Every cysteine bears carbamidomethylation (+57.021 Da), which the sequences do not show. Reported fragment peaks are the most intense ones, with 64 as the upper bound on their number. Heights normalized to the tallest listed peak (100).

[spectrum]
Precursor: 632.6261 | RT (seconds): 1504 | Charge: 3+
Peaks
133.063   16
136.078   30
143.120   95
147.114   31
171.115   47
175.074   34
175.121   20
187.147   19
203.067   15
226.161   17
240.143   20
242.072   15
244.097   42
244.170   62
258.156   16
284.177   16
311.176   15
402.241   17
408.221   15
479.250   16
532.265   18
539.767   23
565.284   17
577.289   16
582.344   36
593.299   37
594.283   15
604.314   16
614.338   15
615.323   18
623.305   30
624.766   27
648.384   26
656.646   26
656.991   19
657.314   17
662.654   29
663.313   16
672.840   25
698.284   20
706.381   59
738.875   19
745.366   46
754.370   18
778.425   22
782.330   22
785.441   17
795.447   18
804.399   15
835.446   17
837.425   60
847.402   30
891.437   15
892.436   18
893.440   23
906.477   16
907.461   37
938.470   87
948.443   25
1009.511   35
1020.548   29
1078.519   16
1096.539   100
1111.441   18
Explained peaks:
mz,ion
147.114,y1
244.170,y2
402.241,y4
648.384,y6
785.441,y7
604.314,y10²⁺
672.840,y11²⁺
754.370,y12²⁺
847.402,y14²⁺
594.283,y15³⁺
203.067,b2
1111.441,b9
698.284,b11²⁺
745.366,y12-H2O²⁺
782.330,b13-H2O²⁺
175.074,a2
136.078,imm. Y
Peptide: DSGEYHCVYHFVSAPK 0.99
Molecular formula: C85H118N22O26S | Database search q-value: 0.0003 | Protein match: Neuroplastin (NPTN, Q9Y639) | Protein positions: 212-227 | Species: Homo sapiens | Observed mass: 1894.856 Da | Specificity: one end was not made by the enzyme | Residues whose order the peaks leave open: G3-E4, C7-Y9, S13-A14

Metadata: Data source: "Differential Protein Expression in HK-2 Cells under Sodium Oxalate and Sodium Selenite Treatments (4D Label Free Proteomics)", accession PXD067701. Organism of origin: Homo sapiens. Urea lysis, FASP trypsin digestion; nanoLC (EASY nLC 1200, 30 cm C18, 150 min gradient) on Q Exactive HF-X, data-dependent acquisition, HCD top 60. The proteins had been digested by trypsin. Acquired with HCD fragmentation.